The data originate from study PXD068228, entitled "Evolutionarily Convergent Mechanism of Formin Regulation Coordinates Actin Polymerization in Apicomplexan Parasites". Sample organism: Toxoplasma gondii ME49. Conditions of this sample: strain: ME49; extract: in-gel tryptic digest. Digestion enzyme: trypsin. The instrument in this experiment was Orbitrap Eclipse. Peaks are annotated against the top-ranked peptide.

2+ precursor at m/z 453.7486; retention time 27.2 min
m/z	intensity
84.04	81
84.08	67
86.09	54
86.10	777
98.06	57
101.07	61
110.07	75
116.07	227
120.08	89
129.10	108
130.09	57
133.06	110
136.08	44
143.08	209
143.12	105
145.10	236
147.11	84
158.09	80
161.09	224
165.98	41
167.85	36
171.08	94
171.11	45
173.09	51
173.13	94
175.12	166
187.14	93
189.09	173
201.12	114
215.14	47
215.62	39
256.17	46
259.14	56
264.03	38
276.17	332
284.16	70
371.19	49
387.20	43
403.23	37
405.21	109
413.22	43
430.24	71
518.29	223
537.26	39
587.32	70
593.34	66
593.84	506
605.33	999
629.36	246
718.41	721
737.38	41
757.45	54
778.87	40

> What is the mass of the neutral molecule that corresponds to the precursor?
The neutral mass is 905.483 Da, from (m/z − 1.00728) × 2.

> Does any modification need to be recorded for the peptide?
None to report.

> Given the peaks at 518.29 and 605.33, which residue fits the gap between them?
Spacing 87.04 -> serine (S), residue mass 87.03.

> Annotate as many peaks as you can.
175.12 (y1 +R) | 276.17 (y2 +T) | 405.21 (y3 +E) | 518.29 (y4 +L) | 605.33 (y5 +S) | 718.41 (y6 +L) | 189.09 (b2 +ST) | 158.09 (y1-NH3) | 259.14 (y2-NH3) | 387.20 (y3-H2O) | 587.32 (y5-H2O) | 171.08 (b2-H2O) | 284.16 (b3-H2O) | 371.19 (b4-H2O) | 161.09 (a2) | 173.13 (int LS-CO) | 187.14 (int TL-CO) | 201.12 (int LS) | 215.14 (int TL) | 84.04 (immonium E-H2O) | 86.10 (immonium L/I)

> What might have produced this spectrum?
STLSLETR (0.99)

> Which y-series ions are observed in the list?
y1, y2, y3, y4, y5 and y6.

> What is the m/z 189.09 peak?
The ion b2 gives the peak at m/z 189.09; it corresponds to the first 2 residues (ST), charge 1+.

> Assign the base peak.
m/z 605.33 represents y5, namely the last 5 residues (SLETR), charge 1+.

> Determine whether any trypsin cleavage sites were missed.
None were missed.